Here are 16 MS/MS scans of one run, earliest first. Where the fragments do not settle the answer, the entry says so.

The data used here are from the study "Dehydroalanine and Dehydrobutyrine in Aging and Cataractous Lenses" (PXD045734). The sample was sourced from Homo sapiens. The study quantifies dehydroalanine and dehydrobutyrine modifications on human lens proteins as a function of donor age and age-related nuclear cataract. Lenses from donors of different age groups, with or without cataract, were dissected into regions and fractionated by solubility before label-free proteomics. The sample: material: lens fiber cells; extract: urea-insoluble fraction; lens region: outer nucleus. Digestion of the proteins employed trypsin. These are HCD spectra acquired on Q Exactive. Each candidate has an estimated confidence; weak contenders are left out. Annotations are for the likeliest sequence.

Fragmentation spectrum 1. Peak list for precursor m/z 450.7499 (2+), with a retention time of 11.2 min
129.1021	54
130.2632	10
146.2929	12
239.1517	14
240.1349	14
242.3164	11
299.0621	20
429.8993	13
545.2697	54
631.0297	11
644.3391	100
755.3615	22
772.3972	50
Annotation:
y5: 545.27
y6: 644.34
y7: 772.40
y7-NH3: 755.36
b2-H2O: 239.15
b2-NH3: 240.13
Candidates, best first:
* KQVSGPER: probable, 90%
Calculated mass: 899.4825 Da
Stretches of unproven order: S4-R8

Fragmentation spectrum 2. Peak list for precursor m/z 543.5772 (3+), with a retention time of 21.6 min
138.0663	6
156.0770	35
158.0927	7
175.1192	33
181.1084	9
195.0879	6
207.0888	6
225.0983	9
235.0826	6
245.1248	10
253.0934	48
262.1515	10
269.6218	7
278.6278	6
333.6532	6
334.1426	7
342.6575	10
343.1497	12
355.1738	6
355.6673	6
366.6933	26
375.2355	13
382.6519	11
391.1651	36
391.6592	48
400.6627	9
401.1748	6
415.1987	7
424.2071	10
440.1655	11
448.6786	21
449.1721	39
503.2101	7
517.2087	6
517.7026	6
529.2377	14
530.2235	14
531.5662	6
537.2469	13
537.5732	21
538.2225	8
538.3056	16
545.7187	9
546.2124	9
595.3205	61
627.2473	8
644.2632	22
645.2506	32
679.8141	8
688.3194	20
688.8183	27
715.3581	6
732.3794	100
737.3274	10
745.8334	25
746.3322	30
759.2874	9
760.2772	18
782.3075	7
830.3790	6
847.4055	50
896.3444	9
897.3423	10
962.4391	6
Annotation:
y1: 175.12
y2: 262.15
y3: 375.24
y5: 595.32
y6: 732.38
y6++: 366.69
y7: 847.41
y7++: 424.21
y8: 962.44
y11++: 688.32
y12++: 745.83
b2: 253.09
b4++: 269.62
b5++: 333.65
b6++: 391.17
b7: 896.34
b7++: 448.68
b8++: 517.21
b9++: 545.72
b10++: 627.25
y1-NH3: 158.09
y2-NH3: 245.12
y6-NH3: 715.36
y7-NH3: 830.38
y7-H2O++: 415.20
y11-NH3++: 679.81
y12-NH3++: 737.33
b2-H2O: 235.08
b6-NH3++: 382.65
b7-NH3++: 440.17
a2: 225.10
prec-H2O+++: 537.25
prec-NH3+++: 537.57
internal-HG: 195.09
internal-N(deam)ERQ: 529.24
y11++ isotope: 688.82
y12++ isotope: 746.33
b7 isotope: 897.34
Candidates, best first:
* HN(deam)ERQDDHGYISR via the M+1 peak: likely, 65%
* HN(deam)ERQ(deam)DDHGYISR: unlikely, 25%
Either deamidation, or the instrument picked a heavier isotope.
Taxon: Homo sapiens

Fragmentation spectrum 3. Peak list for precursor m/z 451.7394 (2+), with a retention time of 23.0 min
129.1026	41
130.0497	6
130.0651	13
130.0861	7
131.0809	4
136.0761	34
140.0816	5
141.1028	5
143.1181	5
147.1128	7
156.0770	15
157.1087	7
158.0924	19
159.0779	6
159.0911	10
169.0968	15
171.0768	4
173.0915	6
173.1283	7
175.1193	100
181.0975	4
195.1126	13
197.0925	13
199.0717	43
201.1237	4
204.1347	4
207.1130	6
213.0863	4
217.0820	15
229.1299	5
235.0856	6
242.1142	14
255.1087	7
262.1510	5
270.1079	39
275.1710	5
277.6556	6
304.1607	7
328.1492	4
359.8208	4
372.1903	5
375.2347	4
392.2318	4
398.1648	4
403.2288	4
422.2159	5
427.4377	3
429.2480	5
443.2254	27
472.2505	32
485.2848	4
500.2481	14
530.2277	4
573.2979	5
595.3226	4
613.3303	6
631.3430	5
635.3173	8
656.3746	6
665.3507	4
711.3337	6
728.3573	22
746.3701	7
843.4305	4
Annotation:
y1: 175.12
y2: 304.16
y3: 403.23
y5: 631.34
y6: 746.37
b4: 500.25
b6: 728.36
y1-H2O: 157.11
y1-NH3: 158.09
y5-H2O: 613.33
b2-NH3: 255.11
b4-NH3++: 242.11
b6-NH3: 711.33
a4: 472.25
prec-NH3++: 443.23
Candidates, best first:
* RDVEVER: probable, 95%
Calculated mass: 901.4617 Da
Taxon: Homo sapiens
Stretches of unproven order: V3-E4

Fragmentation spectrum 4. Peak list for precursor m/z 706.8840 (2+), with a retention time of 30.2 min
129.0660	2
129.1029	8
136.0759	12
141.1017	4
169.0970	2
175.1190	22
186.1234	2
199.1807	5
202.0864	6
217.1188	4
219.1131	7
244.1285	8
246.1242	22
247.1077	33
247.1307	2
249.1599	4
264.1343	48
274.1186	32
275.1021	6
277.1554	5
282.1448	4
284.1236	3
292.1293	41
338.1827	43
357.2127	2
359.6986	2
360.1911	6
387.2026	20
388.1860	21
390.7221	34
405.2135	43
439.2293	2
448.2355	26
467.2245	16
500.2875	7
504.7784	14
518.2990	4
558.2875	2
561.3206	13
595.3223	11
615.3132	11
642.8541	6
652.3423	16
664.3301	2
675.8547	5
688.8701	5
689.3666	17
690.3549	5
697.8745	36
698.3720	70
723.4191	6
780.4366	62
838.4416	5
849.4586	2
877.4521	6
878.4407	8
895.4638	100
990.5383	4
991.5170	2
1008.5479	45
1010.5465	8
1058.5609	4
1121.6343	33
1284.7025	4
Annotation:
y1: 175.12
y2: 338.18
y3: 467.22
y4: 652.34
y5: 780.44
y5++: 390.72
y6: 895.46
y6++: 448.24
y7: 1008.55
y7++: 504.78
y8: 1121.63
y8++: 561.32
y9: 1284.70
y9++: 642.85
b2: 292.13
b3: 405.21
b4: 518.30
y6-H2O: 877.45
y6-NH3: 878.44
y6-H2O++: 439.23
y7-H2O: 990.54
y7-NH3: 991.52
b2-H2O: 274.12
b2-NH3: 275.10
b3-H2O: 387.20
b3-NH3: 388.19
b4-H2O: 500.29
b5-H2O: 615.31
b8-NH3: 1058.56
a2: 264.13
prec-H2O++: 697.87
prec-NH3++: 698.37
internal-DK: 244.13
internal-YL-CO: 249.16
internal-YL: 277.16
internal-LDK: 357.21
internal-DKK(cam)E: 558.29
Y immonium: 136.08
Candidates, best first:
* QYLLDKK(cam)EYR: possible, 50%
* QYLLDK(cam)KEYR: unlikely, 25%
Positional isomers that this scan does not fully resolve.

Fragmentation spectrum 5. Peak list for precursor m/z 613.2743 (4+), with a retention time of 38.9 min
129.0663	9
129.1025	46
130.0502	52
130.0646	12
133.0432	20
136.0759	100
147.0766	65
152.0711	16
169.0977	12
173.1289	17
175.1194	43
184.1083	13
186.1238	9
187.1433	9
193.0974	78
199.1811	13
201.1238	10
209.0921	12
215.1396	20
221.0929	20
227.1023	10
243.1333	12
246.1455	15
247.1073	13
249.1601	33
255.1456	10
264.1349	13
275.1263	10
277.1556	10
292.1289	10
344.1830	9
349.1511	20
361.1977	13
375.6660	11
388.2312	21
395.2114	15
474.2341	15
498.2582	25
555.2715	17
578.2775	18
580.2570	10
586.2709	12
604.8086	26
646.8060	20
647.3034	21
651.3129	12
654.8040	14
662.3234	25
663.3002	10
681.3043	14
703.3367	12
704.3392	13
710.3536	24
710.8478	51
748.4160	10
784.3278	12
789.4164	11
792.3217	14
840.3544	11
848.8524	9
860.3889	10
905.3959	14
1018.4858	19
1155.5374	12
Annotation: nothing assigned
Candidates, best first: no reliable match

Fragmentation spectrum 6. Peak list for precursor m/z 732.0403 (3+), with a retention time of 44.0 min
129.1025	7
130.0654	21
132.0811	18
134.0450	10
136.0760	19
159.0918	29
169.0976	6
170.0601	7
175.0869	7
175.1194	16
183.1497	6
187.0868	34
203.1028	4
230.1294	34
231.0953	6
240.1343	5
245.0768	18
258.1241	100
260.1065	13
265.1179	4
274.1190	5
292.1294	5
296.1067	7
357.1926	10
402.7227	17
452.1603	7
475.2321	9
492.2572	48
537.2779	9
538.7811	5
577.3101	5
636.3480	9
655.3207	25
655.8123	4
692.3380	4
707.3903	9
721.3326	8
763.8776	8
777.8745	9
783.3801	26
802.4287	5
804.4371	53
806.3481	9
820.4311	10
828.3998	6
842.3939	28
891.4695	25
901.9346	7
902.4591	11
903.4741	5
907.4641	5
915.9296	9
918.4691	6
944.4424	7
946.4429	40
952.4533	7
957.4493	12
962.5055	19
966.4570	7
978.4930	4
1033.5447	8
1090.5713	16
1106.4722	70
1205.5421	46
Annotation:
y1: 175.12
y4: 537.28
y5: 636.35
y6: 707.39
y7: 804.44
y7++: 402.72
y8: 891.47
y9: 962.51
y10: 1033.54
y11: 1090.57
b4: 577.31
b7: 918.47
a2: 265.12
Y immonium: 136.08
W immonium: 159.09
Candidates, best first:
* EYRKP(ox)IDWGAASPAVQSFR: possible, 60%
* EYRKPIDW(ox)GAASPAVQSFR: unlikely, 10%
Positional isomers that this scan does not fully resolve.

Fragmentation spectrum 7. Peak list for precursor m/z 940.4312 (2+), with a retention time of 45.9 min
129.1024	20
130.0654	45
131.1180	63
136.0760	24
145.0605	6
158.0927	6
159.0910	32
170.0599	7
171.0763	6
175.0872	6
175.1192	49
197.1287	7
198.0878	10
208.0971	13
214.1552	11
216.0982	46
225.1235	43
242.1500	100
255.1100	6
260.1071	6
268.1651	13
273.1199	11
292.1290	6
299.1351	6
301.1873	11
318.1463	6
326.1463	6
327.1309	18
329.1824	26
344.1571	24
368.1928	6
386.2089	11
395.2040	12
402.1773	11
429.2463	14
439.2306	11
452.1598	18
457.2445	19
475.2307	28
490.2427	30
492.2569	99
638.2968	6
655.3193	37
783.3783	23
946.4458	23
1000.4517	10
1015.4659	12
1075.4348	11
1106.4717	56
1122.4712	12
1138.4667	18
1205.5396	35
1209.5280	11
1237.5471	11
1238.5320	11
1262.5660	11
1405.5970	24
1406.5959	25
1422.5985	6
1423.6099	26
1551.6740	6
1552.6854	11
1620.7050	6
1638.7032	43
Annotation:
y1: 175.12
y3: 395.20
y4: 492.26
y5: 655.32
y6: 783.38
y7: 946.45
y8: 1106.47
y9: 1205.54
y10: 1423.61
y12: 1551.67
y13: 1638.70
b2: 242.15
b3: 329.18
b5: 457.24
y1-NH3: 158.09
y4-NH3: 475.23
y5-NH3: 638.30
y10-NH3: 1406.60
y13-H2O: 1620.71
b2-NH3: 225.12
b4-H2O: 368.19
b5-H2O: 439.23
a2: 214.16
a3: 301.19
a5: 429.25
internal-SG: 145.06
internal-QS-H2O: 198.09
internal-QS: 216.10
internal-QSG-H2O: 255.11
internal-VC(cam): 260.11
internal-QSG: 273.12
internal-YQ: 292.13
internal-W(diox)V: 318.15
internal-QSGA: 344.16
internal-C(cam)YQ: 452.16
Y immonium: 136.08
W immonium: 159.09
y12 isotope: 1552.69
Candidates, best first:
* IQSGAW(diox)VC(cam)YQYPGYR: probable, 90%
Calculated mass: 1878.8359 Da
Taxon: Homo sapiens
Stretches of unproven order: I1-Q2, G4-A5, G13-Y14

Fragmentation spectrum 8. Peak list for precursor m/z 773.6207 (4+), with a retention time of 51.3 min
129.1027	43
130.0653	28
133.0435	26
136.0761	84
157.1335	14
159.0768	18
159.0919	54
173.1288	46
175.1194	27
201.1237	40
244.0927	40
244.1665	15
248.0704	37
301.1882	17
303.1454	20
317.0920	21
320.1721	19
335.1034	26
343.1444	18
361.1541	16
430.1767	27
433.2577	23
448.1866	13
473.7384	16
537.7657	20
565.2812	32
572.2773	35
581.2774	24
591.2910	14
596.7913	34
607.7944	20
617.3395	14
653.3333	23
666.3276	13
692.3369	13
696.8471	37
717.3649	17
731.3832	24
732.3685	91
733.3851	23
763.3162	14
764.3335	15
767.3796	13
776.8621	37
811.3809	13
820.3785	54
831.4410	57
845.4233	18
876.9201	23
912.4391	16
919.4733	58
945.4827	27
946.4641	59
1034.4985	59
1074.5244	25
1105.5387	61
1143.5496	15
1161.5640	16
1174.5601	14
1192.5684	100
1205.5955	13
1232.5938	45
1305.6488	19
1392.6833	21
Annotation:
y2: 244.17
y3: 301.19
b2: 320.17
b3: 433.26
b5: 617.34
b6: 732.37
b7: 831.44
b8: 946.46
b8++: 473.74
b9: 1074.52
b9++: 537.77
b10: 1161.56
b10++: 581.28
b11: 1232.59
y1-H2O: 129.10
b2-NH3: 303.15
b10-H2O: 1143.55
b10-H2O++: 572.28
b11-H2O++: 607.79
internal-ADG: 244.09
internal-SC(cam)S-H2O: 317.09
internal-SC(cam)S: 335.10
internal-LSC(cam)-H2O: 343.14
internal-LSC(cam): 361.15
internal-LSC(cam)S: 448.19
C(cam) immonium: 133.04
Y immonium: 136.08
Candidates, best first:
* YRLPSN(deam)VDQSALSC(cam)SLSADGM(ox)LTFC(cam)GPK: probable, 90%
Calculated mass: 3090.4097 Da
Taxon: Homo sapiens
Stretches of unproven order: Y1-R2, P4-S5, L12-C25, P27-K28

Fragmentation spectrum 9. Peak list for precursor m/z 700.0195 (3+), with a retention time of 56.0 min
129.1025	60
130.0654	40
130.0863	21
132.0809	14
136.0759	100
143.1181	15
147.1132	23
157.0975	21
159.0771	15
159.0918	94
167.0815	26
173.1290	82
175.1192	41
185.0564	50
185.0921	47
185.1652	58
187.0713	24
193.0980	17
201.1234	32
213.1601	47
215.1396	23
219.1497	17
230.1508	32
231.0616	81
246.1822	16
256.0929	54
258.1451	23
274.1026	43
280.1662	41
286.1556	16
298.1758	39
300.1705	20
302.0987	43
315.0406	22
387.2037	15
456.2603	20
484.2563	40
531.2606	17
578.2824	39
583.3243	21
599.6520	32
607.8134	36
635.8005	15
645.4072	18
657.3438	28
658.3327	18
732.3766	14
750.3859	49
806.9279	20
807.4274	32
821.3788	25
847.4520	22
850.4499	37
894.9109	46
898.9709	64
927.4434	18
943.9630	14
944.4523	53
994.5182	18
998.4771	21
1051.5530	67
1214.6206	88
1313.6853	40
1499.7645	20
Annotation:
y1: 147.11
y2: 246.18
y6: 645.41
y10: 1051.55
y11: 1214.62
y11++: 607.81
y12: 1313.69
y12++: 657.34
y13: 1499.76
y13++: 750.39
y14++: 806.93
y15++: 850.45
y16++: 898.97
y16+++: 599.65
b2: 231.06
b3: 302.10
y1-H2O: 129.10
y1-NH3: 130.09
a3: 274.10
internal-VG: 157.10
internal-DA-CO: 159.08
internal-PS-H2O: 167.08
internal-SL-CO: 173.13
internal-PS: 185.09
internal-DA: 187.07
internal-SL: 201.12
internal-PSL-H2O: 280.17
internal-WV: 286.16
internal-PSL: 298.18
internal-LW: 300.17
internal-SLW: 387.20
internal-PSLW: 484.26
internal-PSLWV: 583.32
Y immonium: 136.08
W immonium: 159.09
y14++ isotope: 807.43
Candidates, best first:
* DDAPSLWVYGFSDRVGSVK: confident, 99%
Calculated mass: 2097.0167 Da
Taxon: Homo sapiens
Stretches of unproven order: G10-D13, R14-S17

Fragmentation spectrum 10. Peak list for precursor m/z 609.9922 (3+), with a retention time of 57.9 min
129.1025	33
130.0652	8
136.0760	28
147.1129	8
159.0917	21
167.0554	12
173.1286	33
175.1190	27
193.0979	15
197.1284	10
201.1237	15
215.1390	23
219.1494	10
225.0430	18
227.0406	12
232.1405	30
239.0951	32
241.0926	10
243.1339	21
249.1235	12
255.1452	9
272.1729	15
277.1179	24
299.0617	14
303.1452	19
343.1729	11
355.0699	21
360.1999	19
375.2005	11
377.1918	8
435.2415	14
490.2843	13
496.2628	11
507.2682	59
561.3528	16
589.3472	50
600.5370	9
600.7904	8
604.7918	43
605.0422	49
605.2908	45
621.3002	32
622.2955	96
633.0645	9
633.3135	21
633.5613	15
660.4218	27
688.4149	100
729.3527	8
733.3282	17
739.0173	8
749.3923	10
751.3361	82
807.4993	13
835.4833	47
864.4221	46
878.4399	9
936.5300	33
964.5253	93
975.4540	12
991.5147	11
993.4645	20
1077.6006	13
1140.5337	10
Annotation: nothing assigned
Candidates, best first: unknown

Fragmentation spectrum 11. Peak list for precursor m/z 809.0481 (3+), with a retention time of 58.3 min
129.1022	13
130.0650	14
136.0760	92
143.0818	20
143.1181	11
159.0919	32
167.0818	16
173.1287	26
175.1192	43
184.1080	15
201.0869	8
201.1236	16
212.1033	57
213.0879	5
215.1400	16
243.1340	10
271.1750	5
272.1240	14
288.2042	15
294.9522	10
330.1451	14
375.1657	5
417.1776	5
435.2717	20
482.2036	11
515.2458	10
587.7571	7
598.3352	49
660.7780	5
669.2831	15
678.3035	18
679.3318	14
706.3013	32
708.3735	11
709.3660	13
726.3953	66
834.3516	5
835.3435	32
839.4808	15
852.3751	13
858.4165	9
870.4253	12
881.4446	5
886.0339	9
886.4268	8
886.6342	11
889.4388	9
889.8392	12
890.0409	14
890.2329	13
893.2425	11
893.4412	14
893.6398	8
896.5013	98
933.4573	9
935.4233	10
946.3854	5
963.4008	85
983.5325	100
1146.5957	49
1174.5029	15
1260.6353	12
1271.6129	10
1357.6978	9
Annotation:
y1: 175.12
y2: 288.20
y3: 435.27
y4: 598.34
y5: 726.40
y6: 839.48
y7: 896.50
y8: 983.53
y9: 1146.60
y10: 1260.64
y11: 1357.70
y14++: 889.44
y2-NH3: 271.18
y5-NH3: 709.37
internal-PN-CO: 184.11
internal-PN: 212.10
internal-PNY: 375.17
Y immonium: 136.08
W immonium: 159.09
Candidates, best first:
* GC(cam)WMLYEQPNYSGLQYFLR: confident, 99%
Calculated mass: 2424.1031 Da
Taxon: Homo sapiens
Stretches of unproven order: G1-L5, Y6-Q8

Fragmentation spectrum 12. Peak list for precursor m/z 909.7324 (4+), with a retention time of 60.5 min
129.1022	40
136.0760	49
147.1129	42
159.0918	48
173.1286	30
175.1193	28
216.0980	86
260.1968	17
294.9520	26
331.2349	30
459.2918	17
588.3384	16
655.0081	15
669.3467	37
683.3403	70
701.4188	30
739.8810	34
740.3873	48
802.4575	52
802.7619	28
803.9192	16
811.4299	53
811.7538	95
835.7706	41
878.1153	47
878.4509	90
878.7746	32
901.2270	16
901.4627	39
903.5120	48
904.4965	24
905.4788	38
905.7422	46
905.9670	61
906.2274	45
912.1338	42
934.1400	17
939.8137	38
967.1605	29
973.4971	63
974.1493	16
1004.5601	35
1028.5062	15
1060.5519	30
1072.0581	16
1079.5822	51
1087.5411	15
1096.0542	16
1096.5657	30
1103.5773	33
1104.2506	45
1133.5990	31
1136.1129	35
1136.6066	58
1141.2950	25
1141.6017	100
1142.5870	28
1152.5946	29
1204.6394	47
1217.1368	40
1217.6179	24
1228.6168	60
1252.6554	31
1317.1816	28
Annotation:
y1: 147.11
y2: 260.20
y3: 331.23
y4: 459.29
y5: 588.34
y6: 701.42
y7: 802.46
y8: 903.51
y9: 1004.56
y10: 1133.60
y11: 1204.64
y19++: 1079.58
y20++: 1136.11
b2: 216.10
b9: 1028.51
b10: 1141.60
b11: 1228.62
b12++: 683.34
b13++: 739.88
b14++: 803.92
b17+++: 655.01
b19++: 1096.05
b20++: 1152.59
b21+++: 811.43
b23+++: 878.12
y1-H2O: 129.10
b17-NH3++: 973.50
b19-NH3++: 1087.54
prec-NH3++++: 905.48
b13++ isotope: 740.39
b23+++ isotope: 878.45
y20++ isotope: 1136.61
Candidates, best first:
* SQLEEGREVLSHLQAQ(deam)RVELQAQ(deam)TTTLEQAIK: likely, 70%
* SQLEEGREVLSHLQAQ(deam)RVELQ(deam)AQTTTLEQAIK: unlikely, 15%
* SQLEEGREVLSHLQ(deam)AQRVELQAQ(deam)TTTLEQAIK: unlikely, 10%
Positional isomers that this scan does not fully resolve.
Taxon: Homo sapiens

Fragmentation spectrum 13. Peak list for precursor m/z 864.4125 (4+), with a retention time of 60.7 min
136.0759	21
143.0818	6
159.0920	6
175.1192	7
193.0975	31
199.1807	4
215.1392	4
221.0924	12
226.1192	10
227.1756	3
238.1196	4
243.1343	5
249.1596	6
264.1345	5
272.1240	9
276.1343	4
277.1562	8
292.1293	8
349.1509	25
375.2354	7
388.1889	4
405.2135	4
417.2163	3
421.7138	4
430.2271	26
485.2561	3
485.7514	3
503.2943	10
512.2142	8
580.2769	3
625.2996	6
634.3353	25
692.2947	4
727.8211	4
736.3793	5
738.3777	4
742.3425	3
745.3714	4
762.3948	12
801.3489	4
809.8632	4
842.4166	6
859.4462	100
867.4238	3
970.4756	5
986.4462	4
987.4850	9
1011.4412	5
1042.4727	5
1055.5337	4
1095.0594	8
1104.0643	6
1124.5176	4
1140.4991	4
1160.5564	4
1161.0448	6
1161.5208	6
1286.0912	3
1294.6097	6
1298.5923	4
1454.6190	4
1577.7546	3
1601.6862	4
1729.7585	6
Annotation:
y1: 175.12
y3: 375.24
y4: 503.29
y5: 634.34
y6: 762.39
y7: 859.45
y7++: 430.23
y13: 1577.75
y21++: 1294.61
b2: 221.09
b3: 349.15
b4: 512.21
b5: 625.30
b6: 738.38
b7: 867.42
b21++: 1298.59
y6-NH3: 745.37
y7-NH3: 842.42
y7-NH3++: 421.71
y8-NH3: 970.48
y8-H2O++: 485.26
y21-NH3++: 1286.09
a2: 193.10
internal-LL-CO: 199.18
internal-LE-CO: 215.14
internal-QP: 226.12
internal-LL: 227.18
internal-LE: 243.13
internal-YL-CO: 249.16
internal-YQ-CO: 264.13
internal-FQ: 276.13
internal-YL: 277.16
internal-YQ: 292.13
internal-QYL: 405.21
Y immonium: 136.08
W immonium: 159.09
Candidates, best first:
* GYQYLLEPGDFRHWN(deam)EWGAFQPQMQSLR: probable, 85%
Calculated mass: 3453.5989 Da
Taxon: Homo sapiens
Stretches of unproven order: G1-Y2, P8-N15, E16-Q21, S26-L27

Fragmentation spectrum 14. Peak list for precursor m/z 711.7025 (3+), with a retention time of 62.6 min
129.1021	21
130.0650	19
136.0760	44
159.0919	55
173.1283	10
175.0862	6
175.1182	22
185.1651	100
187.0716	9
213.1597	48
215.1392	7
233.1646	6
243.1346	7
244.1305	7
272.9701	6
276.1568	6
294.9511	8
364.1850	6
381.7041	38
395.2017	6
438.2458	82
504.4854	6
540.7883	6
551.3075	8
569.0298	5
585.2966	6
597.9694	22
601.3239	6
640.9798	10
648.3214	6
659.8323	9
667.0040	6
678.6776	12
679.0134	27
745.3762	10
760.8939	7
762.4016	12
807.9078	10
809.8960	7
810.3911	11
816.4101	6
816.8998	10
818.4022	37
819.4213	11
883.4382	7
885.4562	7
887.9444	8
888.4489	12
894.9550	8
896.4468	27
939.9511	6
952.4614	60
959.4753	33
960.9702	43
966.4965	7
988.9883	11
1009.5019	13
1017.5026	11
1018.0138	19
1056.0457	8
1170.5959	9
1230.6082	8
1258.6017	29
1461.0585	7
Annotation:
y1: 175.12
y4: 551.31
y4++: 276.16
y6: 762.40
y6++: 381.70
y7++: 438.25
y14++: 885.46
y15++: 960.97
y15+++: 640.98
y16++: 1017.50
y16+++: 678.68
b2: 213.16
b3: 364.19
b7: 819.42
b8: 966.50
b10: 1258.60
y5-NH3: 648.32
y6-NH3: 745.38
y15-NH3++: 952.46
a2: 185.17
a10: 1230.61
internal-EL-CO: 215.14
internal-EL: 243.13
Y immonium: 136.08
W immonium: 159.09
y16+++ isotope: 679.01
Candidates, best first:
* VLEGVWIFYELPNYRGR + a sodium ion in place of a proton (+21.982 Da) (site open): probable, 90%
Taxon: Homo sapiens

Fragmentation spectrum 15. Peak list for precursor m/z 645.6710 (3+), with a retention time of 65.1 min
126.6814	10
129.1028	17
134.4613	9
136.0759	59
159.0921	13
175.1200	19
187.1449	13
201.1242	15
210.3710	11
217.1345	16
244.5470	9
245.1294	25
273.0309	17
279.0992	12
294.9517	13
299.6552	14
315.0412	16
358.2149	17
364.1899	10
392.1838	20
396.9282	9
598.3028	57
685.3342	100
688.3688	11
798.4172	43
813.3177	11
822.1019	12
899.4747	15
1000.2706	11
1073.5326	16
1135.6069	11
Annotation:
y1: 175.12
y4: 598.30
y4++: 299.66
y5: 685.33
y6: 798.42
y7: 899.47
y9: 1073.53
b2: 279.10
b3: 392.18
a3: 364.19
internal-LS: 201.12
internal-PF-CO: 217.13
internal-PF: 245.13
internal-LPF: 358.21
Y immonium: 136.08
Candidates, best first:
* YDLLPFLSSTISPYYR: confident, 99%
Calculated mass: 1933.9826 Da
Taxon: Homo sapiens
Stretches of unproven order: Y1-D2, L4-L7, P13-Y15

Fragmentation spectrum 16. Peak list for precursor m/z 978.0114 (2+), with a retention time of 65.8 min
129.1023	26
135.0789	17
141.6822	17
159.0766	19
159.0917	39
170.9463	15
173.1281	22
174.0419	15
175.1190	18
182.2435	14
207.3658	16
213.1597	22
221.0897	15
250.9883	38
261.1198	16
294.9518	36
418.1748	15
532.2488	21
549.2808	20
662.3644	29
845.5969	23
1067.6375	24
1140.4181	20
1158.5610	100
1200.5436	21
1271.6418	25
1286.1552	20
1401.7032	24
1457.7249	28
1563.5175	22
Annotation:
y1: 175.12
y4: 549.28
y5: 662.36
y8: 1158.56
y9: 1271.64
y10: 1457.72
b2: 213.16
y4-NH3: 532.25
W immonium: 159.09
Candidates, best first:
* VLEGVWIFYE(cam)LPNYR: likely, 70%